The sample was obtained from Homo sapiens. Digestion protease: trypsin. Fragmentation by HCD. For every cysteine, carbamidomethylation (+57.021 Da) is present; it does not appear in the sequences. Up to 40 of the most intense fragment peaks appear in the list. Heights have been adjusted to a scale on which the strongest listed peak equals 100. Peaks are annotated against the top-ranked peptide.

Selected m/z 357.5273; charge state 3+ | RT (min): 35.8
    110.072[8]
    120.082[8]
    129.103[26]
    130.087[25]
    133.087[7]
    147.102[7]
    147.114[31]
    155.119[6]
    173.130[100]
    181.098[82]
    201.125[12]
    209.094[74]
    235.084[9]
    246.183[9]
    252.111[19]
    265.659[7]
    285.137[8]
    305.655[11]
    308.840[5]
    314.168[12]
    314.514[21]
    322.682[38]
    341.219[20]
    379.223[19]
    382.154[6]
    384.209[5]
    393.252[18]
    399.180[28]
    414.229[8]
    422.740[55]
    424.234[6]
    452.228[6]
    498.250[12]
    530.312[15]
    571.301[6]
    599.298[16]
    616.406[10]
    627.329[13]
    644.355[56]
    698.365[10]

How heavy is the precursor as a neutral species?
From (m/z − 1.00728) × 3 we get 1069.560 Da.

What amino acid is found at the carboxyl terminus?
The residue is lysine (K).

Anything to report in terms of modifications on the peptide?
Nope.

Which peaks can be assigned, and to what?
y1 147.114, y2 246.183, y3 393.252, y4 530.312, y4²⁺ 265.659, y5 644.355, y5²⁺ 322.682, y6²⁺ 379.223, y7²⁺ 422.740, y8³⁺ 314.514, y1-H2O 129.103, y1-NH3 130.087, y5-NH3 627.329, y5-NH3²⁺ 314.168, y7-NH3²⁺ 414.229, b2-H2O 209.094, int. SI-CO 173.130, int. SI 201.125, int. NH 252.111, int. HF 285.137, int. HFV 384.209, int. NHF 399.180, int. SINH 452.228, int. NHFV 498.250, imm H 110.072, imm F 120.082

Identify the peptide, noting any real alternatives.
EPSINHFVK
How sure: 99%